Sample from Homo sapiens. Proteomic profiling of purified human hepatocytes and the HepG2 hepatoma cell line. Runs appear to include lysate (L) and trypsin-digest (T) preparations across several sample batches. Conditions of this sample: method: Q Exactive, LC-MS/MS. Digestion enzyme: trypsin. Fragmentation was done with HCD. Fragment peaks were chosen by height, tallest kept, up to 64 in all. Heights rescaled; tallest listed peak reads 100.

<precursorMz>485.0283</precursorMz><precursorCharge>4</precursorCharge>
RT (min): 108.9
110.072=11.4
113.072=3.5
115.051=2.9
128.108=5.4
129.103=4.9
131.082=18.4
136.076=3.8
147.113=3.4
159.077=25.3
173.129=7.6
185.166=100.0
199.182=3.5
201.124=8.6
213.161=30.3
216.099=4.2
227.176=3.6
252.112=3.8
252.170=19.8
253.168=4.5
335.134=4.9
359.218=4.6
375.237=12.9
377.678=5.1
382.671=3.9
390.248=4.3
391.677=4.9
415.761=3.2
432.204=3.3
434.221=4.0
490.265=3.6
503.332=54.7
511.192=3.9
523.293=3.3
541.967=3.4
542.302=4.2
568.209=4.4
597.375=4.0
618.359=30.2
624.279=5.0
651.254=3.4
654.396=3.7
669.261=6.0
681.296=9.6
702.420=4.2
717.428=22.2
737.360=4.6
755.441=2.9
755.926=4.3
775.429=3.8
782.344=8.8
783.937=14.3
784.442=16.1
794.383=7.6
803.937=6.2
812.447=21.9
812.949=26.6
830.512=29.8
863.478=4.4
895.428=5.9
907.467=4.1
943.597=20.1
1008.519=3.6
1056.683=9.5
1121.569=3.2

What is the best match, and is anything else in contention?
* IVTGGSDNHLILVDLRSK (confident, 99%)

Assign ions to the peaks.
147.113 [y1 +K]; 390.248 [y3 +RS]; 503.332 [y4 +L]; 252.170 [y4++]; 618.359 [y5 +D]; 717.428 [y6 +V]; 359.218 [y6++]; 830.512 [y7 +L]; 415.761 [y7++]; 943.597 [y8 +I]; 1056.683 [y9 +L]; 597.375 [y10++ +H]; 654.396 [y11++ +N]; 783.937 [y14++ +GSD]; 812.447 [y15++ +G]; 541.967 [y15+++]; 213.161 [b2 +IV]; 129.103 [y1-H2O]; 775.429 [y14-NH3++]; 803.937 [y15-NH3++]; 432.204 [b9-H2O++]; 185.166 [a2]; 115.051 [internal-GG]; 131.082 [internal-TG-CO]; 159.077 [internal-TG]; 173.129 [internal-VT-CO]; 199.182 [internal-LI-CO]; 201.124 [internal-VT]; 216.099 [internal-TGG]; 227.176 [internal-LI]; 252.112 [internal-NH]; 110.072 [imm. H]; 542.302 [y15+++ isotope]; 784.442 [y14++ isotope]; 812.949 [y15++ isotope]